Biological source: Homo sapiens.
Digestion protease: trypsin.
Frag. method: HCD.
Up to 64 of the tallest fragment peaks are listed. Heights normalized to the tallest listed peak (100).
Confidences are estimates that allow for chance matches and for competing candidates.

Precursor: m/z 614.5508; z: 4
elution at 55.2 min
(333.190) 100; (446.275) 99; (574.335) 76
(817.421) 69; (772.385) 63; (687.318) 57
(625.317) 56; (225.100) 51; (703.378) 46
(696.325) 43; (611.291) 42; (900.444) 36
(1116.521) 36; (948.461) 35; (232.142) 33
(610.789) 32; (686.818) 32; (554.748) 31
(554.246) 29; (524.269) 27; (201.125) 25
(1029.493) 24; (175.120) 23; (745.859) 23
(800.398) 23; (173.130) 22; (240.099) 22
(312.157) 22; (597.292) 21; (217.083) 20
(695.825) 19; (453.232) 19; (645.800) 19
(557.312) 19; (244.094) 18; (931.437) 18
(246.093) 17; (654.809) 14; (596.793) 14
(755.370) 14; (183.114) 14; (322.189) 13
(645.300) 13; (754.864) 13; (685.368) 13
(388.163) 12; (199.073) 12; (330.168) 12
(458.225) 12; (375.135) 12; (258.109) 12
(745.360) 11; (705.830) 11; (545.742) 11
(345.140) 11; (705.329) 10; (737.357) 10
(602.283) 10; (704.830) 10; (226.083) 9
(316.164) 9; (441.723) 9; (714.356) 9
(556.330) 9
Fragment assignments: {"173.13": "int. LS-CO", "175.12": "y1", "183.11": "int. LS-H2O", "199.07": "int. SE-H2O", "201.13": "int. LS", "217.08": "int. SE", "225.10": "b2", "226.08": "int. NE-H2O", "232.14": "y2", "240.10": "int. EQ-H2O", "244.09": "int. NE", "246.09": "int. MN", "258.11": "int. EQ", "312.16": "int. LSE-H2O", "316.16": "y3-NH3", "330.17": "int. LSE", "333.19": "y3", "375.14": "int. MNE", "388.16": "b3", "446.28": "y4", "524.27": "y9++", "554.25": "b9++", "554.75": "b9++ isotope", "557.31": "y5-NH3", "574.34": "y5", "610.79": "b10++", "611.29": "b10++ isotope", "645.30": "b11-H2O++", "645.80": "b11-H2O++ isotope", "685.37": "y6-H2O", "695.83": "b12-H2O++", "703.38": "y6", "704.83": "b12++", "705.33": "b12++ isotope", "705.83": "b12++ 2nd isotope", "745.36": "b13-H2O++", "800.40": "y7-NH3", "817.42": "y7", "931.44": "y8-NH3", "948.46": "y8"}
Suggested sequence: SHYKDM(ox)LSELSTVMNEQITGR (secure, 99%)
Elemental formula: C102H167N29O37S2
Matched intensity: 66%
Cleavages seen: 13 of 20
Observed mass: 2454.174 Da
Order not fixed by the main ion series: S1-H2, K4-E9, S11-T12